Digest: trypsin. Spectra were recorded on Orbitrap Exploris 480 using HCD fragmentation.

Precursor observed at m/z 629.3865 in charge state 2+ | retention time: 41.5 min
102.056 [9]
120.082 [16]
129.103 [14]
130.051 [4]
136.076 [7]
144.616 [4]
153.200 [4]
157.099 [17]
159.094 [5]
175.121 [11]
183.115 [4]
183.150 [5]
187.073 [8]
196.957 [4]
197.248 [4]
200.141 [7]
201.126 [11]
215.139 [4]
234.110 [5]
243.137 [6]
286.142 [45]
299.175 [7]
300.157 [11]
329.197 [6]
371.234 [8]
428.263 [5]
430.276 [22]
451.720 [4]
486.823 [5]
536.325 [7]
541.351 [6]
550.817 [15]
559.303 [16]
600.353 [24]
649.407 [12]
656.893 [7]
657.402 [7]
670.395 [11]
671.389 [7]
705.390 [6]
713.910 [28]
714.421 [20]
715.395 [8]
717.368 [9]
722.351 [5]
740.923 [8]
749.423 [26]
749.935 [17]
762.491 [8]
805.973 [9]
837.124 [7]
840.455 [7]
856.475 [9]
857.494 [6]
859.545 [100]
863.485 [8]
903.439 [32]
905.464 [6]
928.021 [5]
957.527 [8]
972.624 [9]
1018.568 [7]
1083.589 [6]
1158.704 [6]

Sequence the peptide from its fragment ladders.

Precursor at m/z 629.3865 and 2+, hence neutral mass 1256.758 Da.

y ions: C-terminus first, starting mass water plus a proton (19.018):
y1 175.121: +156.103 = R
y? 536.325: +361.204 = a gap, not read here
y? 649.407: +113.082 = L/I
y? 762.491: +113.084 = L/I
y? 859.545: +97.054 = P
y? 972.624: +113.079 = L/I
y? 1158.704: +186.080 = a gap that fits W, or A + D, or E + G (order open)
From the final y ion to the whole peptide (MH+): 99.06 = V

b series, N-terminal residue first, counted from a proton (1.007):
b? 157.099: +156.092 = a gap that fits R, or G + V (order open)
b? 286.142: +129.043 = E

b 157.099 plus y 1158.704 differs from the neutral mass plus two protons by 57.03 = G

Together the steps give VGELPLL[361.204]R, with each open stretch written as its mass. Any L could be I.

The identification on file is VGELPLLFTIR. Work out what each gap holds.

- FTI: calculated 361.200, observed 361.204
Peptide mass: 1256.749 Da (calculated).

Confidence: very strong, 99%
Explained peaks: y1 175.121 | y4 536.325 | y5 649.407 | y6 762.491 | y7 859.545 | y7 2+ 430.276 | y8 972.624 | y8 2+ 486.823 | y10 1158.704 | b2 157.099 | b3 286.142 | a2 129.103 | internal GEL 300.157 | imm. E 102.056 | imm. F 120.082